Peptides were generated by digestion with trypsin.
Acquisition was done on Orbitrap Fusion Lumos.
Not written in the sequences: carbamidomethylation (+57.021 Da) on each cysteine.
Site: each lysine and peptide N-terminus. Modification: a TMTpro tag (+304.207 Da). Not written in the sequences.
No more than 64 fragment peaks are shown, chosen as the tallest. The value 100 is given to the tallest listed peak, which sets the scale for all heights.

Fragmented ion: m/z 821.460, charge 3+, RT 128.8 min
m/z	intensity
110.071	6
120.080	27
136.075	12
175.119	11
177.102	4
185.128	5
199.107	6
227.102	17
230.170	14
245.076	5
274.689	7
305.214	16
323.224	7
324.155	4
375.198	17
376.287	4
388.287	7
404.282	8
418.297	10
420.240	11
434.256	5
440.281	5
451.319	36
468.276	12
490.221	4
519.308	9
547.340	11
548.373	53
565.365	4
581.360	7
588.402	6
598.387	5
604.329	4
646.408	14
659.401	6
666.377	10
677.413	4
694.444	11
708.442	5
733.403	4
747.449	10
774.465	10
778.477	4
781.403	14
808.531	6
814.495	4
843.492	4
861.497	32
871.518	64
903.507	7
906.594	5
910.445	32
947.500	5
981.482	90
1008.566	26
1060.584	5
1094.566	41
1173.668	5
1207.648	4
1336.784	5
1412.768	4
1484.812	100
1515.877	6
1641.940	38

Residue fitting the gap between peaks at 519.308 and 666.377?
Spacing 147.069 -> phenylalanine (F), residue mass 147.068.

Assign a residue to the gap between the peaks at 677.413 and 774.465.
A residue mass of 97.053, that of proline (P), matches the observed gap of 97.052.

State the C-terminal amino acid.
K (lysine).

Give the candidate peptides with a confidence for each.
1. N(deam)VFDEAILAALEPPEPK	secure

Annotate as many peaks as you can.
  120.080 F immonium
  185.128 int. AI
  199.107 int. EP-CO
  227.102 int. EP
  245.076 int. DE
  274.689 y2++
  305.214 tag ion
  324.155 int. EPP
  420.240 b1
  451.319 y1
  519.308 b2
  548.373 y2
  659.401 y3-H2O
  666.377 b3
  677.413 y3
  774.465 y4
  781.403 b4
  871.518 y5
  910.445 b5
  981.482 b6
  1094.566 b7
  1207.648 b8